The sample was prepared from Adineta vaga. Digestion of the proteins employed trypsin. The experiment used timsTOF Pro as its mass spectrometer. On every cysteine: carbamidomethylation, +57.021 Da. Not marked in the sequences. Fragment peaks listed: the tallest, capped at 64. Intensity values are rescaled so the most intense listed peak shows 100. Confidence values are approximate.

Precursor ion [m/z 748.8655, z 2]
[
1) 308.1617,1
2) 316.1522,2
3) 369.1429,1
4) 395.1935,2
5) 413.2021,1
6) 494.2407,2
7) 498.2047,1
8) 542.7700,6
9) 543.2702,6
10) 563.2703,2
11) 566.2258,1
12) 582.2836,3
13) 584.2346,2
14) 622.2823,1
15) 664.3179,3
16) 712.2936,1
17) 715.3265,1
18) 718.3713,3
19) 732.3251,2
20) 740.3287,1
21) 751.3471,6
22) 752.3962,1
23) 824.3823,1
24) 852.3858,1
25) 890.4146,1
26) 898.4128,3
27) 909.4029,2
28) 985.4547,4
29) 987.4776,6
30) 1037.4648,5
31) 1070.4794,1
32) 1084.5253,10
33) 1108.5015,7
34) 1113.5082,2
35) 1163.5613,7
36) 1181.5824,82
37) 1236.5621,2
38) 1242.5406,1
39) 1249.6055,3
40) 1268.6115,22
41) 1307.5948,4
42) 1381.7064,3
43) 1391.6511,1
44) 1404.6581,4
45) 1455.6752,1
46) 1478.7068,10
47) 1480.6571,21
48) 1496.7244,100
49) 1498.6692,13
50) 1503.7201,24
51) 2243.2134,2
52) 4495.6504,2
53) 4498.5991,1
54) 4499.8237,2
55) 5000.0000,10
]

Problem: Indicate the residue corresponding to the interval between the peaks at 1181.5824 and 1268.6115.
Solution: It works out to 87.0291, which fits serine (S) (residue mass 87.0320).

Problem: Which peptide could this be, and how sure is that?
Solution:
1) DLSPPPGDKEAENK (high, 99%)

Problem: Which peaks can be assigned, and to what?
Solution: 1496.72 p, 1181.58 y11, 1268.61 y12, 1084.53 y10, 1163.56 y11-H2O, 987.48 y9, 543.27 y10++ M+1, 542.77 y10++, 582.28 y11-H2O++, 664.32 b7, 1381.71 y13, 718.37 y6, 494.24 y9++, 395.19 b4-H2O, 316.15 b3, 1236.56 b12, 890.41 y8, 413.20 b4

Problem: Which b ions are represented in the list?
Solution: b3, b4, b7 and b12.

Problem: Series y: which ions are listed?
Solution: y6, y8, y9, y10, y11, y12 and y13.